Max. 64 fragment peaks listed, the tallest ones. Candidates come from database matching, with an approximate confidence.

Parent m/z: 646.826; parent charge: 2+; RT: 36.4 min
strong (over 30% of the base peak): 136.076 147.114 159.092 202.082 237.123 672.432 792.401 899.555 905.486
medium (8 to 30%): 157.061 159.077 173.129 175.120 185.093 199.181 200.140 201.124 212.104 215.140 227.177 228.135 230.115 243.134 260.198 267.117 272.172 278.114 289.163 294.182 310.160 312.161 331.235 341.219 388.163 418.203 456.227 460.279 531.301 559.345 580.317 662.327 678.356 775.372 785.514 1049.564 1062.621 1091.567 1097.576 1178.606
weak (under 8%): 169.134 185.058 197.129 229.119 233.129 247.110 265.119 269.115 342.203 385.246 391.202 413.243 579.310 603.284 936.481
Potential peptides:
- SNWINFLENR | 99%
Mods: none
Formula: C58H85N17O17
Matched intensity: 38%
Peaks accounted for: 159.09: imm(W), 175.12: y1, 185.06: b2-17, 202.08: b2, 289.16: y2, 388.16: b3, 418.20: y3, 678.36: y5, 775.37: y6-17, 792.40: y6, 905.49: y7, 1091.57: y8

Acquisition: Sample details: organism: Plasmodium falciparum; strain: NF54; extract: streptavidin pull-down of biotinylated proteins; method: nanoLC-MS/MS Orbitrap Exploris 480 DDA positive mode. The digesting enzyme was trypsin. Precursors were fragmented using HCD.